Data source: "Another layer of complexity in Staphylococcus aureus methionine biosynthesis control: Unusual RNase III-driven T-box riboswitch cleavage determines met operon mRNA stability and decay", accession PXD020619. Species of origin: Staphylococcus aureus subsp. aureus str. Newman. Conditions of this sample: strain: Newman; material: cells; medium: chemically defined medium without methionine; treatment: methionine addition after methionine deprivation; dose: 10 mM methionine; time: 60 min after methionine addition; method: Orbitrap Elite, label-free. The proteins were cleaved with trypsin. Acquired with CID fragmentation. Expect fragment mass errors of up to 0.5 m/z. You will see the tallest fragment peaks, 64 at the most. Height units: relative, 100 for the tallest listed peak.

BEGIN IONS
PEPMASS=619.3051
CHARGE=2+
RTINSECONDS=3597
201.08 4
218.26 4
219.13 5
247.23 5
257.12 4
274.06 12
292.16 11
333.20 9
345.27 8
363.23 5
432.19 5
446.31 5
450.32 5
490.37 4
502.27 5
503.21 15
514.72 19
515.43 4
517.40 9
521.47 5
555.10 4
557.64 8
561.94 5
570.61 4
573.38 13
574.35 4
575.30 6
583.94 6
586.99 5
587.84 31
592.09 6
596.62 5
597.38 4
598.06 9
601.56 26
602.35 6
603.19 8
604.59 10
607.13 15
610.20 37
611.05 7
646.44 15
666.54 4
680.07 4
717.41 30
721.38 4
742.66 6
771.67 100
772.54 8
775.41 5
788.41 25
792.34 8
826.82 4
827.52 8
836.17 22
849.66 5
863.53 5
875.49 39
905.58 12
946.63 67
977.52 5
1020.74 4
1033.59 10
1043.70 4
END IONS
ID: (+57.02)-FSASAAEAIDAK
Assignment confidence: 75%
Not ruled out: other 25%
Ions assigned: 201.08 [y2-NH3], 218.26 [y2], 274.06 [b2-H2O], 292.16 [b2], 333.20 [y3], 345.27 [b3-H2O], 363.23 [b3], 432.19 [b4-H2O], 446.31 [y4], 450.32 [b4], 503.21 [b5-H2O], 517.40 [y5], 610.20 [p-H2O++], 646.44 [y6], 717.41 [y7], 721.38 [b7], 788.41 [y8], 792.34 [b8], 875.49 [y9], 905.58 [b9], 946.63 [y10], 1033.59 [y11]